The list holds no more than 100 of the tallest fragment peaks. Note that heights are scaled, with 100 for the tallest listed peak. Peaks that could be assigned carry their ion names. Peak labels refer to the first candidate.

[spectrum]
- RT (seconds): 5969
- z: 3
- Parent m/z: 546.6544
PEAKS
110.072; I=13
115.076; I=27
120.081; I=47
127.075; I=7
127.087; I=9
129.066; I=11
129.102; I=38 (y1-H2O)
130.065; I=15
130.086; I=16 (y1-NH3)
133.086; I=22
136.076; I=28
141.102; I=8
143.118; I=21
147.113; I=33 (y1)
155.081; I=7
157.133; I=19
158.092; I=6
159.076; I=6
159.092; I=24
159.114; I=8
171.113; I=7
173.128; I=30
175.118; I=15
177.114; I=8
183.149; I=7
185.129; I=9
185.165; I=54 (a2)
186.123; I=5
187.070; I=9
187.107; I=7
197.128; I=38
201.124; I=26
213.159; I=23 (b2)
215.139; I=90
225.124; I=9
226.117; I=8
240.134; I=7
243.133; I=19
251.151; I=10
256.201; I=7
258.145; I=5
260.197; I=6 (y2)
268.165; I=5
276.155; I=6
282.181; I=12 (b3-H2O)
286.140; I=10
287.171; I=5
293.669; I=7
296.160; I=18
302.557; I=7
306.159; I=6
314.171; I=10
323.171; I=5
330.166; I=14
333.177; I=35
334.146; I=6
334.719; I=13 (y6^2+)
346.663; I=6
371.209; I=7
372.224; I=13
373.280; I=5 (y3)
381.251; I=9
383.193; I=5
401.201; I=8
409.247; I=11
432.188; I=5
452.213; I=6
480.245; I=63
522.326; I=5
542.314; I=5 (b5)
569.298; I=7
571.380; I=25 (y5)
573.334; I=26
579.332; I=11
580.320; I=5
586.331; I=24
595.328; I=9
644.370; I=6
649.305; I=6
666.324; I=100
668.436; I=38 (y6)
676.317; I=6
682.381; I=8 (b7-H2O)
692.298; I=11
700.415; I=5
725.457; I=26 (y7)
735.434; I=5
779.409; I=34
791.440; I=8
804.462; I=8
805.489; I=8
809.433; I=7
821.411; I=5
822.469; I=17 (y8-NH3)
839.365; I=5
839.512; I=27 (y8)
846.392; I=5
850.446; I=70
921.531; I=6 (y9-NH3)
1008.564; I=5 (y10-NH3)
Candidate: IVSLEASVNGPPTLLK (confidence 99%)
Modifications: none | Chemical formula: C74H128N18O23 | Monoisotopic mass: 1636.9400 Da | Bond coverage: 9 of 15 | Protein match: Apolipophorin (GEV33_014302, A0A8J6LD42) | Residues: 2137-2152 | Taxon: Tenebrio molitor

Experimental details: The specimen is from Tenebrio molitor. Proteolysis was carried out with trypsin. The mass spectrometer used was Q Exactive HF, with HCD as the fragmentation method.